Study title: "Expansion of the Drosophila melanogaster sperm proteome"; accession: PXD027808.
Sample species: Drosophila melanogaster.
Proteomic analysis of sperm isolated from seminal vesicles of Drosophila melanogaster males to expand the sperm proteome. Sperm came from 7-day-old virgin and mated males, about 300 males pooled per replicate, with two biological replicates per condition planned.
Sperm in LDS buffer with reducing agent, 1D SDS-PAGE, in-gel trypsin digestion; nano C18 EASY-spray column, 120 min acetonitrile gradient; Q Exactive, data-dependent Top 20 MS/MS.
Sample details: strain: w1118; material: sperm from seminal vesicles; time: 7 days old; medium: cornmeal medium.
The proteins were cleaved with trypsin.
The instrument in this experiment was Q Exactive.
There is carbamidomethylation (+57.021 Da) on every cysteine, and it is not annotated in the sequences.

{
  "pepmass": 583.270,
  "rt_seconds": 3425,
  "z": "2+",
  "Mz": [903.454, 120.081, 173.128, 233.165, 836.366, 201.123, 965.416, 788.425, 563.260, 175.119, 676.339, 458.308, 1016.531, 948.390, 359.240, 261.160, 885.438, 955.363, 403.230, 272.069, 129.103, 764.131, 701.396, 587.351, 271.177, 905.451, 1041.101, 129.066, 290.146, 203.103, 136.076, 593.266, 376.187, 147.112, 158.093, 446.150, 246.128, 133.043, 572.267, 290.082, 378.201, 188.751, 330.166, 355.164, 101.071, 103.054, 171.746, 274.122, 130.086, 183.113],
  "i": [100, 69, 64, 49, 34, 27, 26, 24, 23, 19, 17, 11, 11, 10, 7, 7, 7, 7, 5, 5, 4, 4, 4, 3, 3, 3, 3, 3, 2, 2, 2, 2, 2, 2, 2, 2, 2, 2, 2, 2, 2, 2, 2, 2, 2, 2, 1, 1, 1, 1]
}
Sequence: SLECLCLDR
Assignment confidence: firm
Chemical formula: C46H80N14O17S2; Intensity explained: 34%; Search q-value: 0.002; From protein: Male fertility factor kl3 (kl-3, A8Y5B7); Location: 577-585; Species: Drosophila melanogaster; Peptide ends: one end was not made by the enzyme; Residues whose order the peaks leave open: S1-L2
Annotated peaks:
133.043  immonium C(cam)
158.093  y1-NH3
173.128  a2
175.119  y1
183.113  b2-H2O
201.123  b2
290.146  y2
330.166  b3
403.230  y3
563.260  y4
676.339  y5
948.390  y7-NH3
965.416  y7